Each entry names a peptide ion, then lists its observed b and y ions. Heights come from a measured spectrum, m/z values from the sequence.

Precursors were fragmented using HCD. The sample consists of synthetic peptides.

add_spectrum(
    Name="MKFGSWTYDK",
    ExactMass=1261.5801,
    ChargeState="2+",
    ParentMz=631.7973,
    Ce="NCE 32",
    peak_mz=[1131.55,1116.48,1003.45,1001.45,856.38,838.39,799.36,737.34,712.33,566.28,551.26,526.25,502.23,464.23,425.20,407.21,262.14,260.14,147.11],
    intensity=[87,19,999,9,379,38,79,9,72,233,18,172,5,13,169,172,141,277,112],
    ion=["y9","b9","y8","b8","y7","b7","y6","b6","y5","y9(2+)","b5","y4","y8(2+)","b4","y3","b3","y2","b2","y1"]
)

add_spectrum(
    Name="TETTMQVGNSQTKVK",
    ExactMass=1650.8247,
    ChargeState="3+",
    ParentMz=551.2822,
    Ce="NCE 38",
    peak_mz=[1219.65,1088.61,960.55,861.48,804.46,711.37,692.29,690.41,660.85,610.33,603.38,564.23,544.81,480.78,475.32,433.19,431.24,402.73,374.28,345.71,332.15,246.18,231.10,147.11],
    intensity=[84,130,539,999,170,46,35,266,33,101,93,82,41,56,275,53,84,30,198,14,98,222,801,339],
    ion=["y11","y10","y9","y8","y7","y13(2+)","b6","y6","y12(2+)","y11(2+)","y5","b5","y10(2+)","y9(2+)","y4","b4","y8(2+)","y7(2+)","y3","y6(2+)","b3","y2","b2","y1"]
)

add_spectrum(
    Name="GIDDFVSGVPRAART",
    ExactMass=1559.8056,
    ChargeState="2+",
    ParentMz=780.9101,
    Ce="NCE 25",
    peak_mz=[1143.58,914.52,890.43,721.38,695.86,671.39,638.34,580.83,548.24,457.76,418.24,171.11],
    intensity=[35,40,35,206,60,67,901,999,42,34,43,28],
    ion=["b11","y9","b9","b14(2+)","y13(2+)","y6","y12(2+)","y11(2+)","b5","y9(2+)","y4","b2"]
)